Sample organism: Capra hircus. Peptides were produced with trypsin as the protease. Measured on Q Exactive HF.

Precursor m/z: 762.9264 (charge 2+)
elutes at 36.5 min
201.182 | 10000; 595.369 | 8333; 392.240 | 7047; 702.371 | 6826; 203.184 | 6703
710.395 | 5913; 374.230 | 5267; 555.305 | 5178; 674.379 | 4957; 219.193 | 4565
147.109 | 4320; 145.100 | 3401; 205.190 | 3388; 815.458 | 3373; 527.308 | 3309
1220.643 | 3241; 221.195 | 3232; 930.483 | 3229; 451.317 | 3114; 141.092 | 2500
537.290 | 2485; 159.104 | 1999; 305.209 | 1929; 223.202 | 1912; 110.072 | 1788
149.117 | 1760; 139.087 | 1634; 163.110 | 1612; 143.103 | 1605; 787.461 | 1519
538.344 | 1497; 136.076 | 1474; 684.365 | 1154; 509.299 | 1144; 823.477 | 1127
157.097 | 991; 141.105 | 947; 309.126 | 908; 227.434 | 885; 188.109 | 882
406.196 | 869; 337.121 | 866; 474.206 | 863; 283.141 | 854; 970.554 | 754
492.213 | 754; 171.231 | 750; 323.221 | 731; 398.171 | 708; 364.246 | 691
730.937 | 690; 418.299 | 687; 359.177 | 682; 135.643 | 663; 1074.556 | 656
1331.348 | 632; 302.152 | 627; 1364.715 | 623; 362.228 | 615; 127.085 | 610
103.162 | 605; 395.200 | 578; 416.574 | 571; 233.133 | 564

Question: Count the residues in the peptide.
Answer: Length: 8 residues.

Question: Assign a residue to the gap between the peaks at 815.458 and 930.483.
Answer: Delta = 115.025; match: asparagine (N) with deamidation (residue mass 115.027).

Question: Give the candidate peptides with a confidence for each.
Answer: [+304.2054]-SYFLN[+0.9840]GSK[+304.2054]
Est. probability: 0.99

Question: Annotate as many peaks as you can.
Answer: [(451.317, "y1 +K[+304.2054]"), (538.344, "y2 +S"), (595.369, "y3 +G"), (710.395, "y4 +N[+0.9840]"), (823.477, "y5 +L"), (970.554, "y6 +F"), (392.240, "b1 +[+304.2054]-S"), (555.305, "b2 +Y"), (702.371, "b3 +F"), (815.458, "b4 +L"), (930.483, "b5 +N[+0.9840]"), (537.290, "b2-H2O"), (684.365, "b3-H2O"), (364.246, "a1"), (527.308, "a2"), (674.379, "a3"), (787.461, "a4"), (136.076, "Y immonium"), (305.209, "whole tag")]